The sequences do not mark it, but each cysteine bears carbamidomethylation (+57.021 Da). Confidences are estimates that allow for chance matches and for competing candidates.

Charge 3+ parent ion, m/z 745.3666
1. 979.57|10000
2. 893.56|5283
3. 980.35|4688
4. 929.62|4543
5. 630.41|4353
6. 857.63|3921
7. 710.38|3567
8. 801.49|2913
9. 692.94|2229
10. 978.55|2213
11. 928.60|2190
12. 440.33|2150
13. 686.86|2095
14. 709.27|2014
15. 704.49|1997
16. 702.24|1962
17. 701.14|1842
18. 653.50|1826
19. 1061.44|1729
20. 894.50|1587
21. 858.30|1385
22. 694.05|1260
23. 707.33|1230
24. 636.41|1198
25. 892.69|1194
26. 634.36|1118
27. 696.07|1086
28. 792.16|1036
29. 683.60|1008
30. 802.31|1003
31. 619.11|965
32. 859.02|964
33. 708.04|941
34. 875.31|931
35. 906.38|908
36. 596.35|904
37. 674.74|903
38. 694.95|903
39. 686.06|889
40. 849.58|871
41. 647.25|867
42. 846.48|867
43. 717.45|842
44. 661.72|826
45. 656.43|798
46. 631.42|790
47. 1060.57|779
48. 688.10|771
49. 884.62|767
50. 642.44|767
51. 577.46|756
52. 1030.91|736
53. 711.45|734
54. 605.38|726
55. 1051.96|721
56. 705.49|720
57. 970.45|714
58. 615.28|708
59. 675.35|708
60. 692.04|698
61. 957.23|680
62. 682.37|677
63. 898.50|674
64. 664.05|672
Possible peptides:
#1 IYTAALNDR(+10.01)DQGGGSAGHPASR(+10.01) - 0.99
Molecular formula: C79[13C]12H144N24[15N]8O33
Bonds covered: 9 of 21
From protein: E3 ubiquitin-protein ligase MYCBP2 (MYCBP2, O75592)
Position in protein: 80-101
Observed mass: 2233.078 Da
Order not fixed by the main ion series: I1-Y2, T3-A4, L6-D8, R9-Q11, G13-A16, P19-R22
Assigned peaks: 440.33 [y_4]; 577.46 [y_5]; 605.38 [a_6]; 615.28 [b_6-H2O]; 634.36 [y_6]; 636.41 [b_11^2]; 686.86 [y_14^2]; 849.58 [y_9 or y_17-NH3^2]; 857.63 [y_17^2]; 893.56 [y_18^2]; 906.38 [y_10]; 979.57 [y_20^2]

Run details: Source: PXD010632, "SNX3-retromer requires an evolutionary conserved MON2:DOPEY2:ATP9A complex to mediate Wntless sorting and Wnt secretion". The origin of the sample is Homo sapiens. Sample details: strain: RPE-1; material: cell lysate; extract: GFP nanotrap immunoprecipitation; silac channels: GFP (light), GFP-SNX3 (medium), GFP-SNX12 (heavy). Proteins were digested with trypsin. Acquired on LTQ Orbitrap Velos with CID. The fragment scans are low resolution (about ±0.5 m/z).